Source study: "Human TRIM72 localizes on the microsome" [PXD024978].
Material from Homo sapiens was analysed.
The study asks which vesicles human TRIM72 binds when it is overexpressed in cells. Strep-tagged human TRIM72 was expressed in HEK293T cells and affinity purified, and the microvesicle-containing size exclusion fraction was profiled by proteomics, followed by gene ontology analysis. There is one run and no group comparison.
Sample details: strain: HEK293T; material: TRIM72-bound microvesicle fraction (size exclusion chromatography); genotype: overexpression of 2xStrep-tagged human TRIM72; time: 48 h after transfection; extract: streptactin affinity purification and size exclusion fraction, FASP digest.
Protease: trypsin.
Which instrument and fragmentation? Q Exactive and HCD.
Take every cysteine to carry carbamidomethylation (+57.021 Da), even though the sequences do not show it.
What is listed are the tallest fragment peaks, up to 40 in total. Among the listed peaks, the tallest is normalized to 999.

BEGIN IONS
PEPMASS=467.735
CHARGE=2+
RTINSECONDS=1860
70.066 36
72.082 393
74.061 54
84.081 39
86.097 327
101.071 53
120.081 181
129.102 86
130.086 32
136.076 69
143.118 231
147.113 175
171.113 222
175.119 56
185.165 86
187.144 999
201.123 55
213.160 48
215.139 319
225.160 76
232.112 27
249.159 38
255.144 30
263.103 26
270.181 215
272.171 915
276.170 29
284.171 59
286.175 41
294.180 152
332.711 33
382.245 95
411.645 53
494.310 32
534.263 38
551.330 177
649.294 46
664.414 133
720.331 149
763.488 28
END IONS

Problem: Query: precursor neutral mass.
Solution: Result 933.455 Da; calc: (m/z − 1.00728) × 2.

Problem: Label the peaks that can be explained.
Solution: 70.066 (Imm-P); 74.061 (a1); 86.097 (Imm-L/I); 120.081 (Imm-F); 175.119 (y1); 187.144 (a2); 215.139 (b2); 255.144 (y2-NH3); 263.103 (int. DF); 272.171 (y2); 286.175 (b3); 534.263 (y4); 649.294 (y5); 720.331 (y6)

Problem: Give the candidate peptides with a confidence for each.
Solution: TLADFDPR
Posterior probability: 0.99
Likely interfering peptide: GLVLGPIHK, 2+, precursor 467.30. Ions: 147.113 (y1); 171.113 (b2); 270.181 (b3); 284.171 (y2); 494.310 (y4); 551.330 (y5); 664.414 (y6)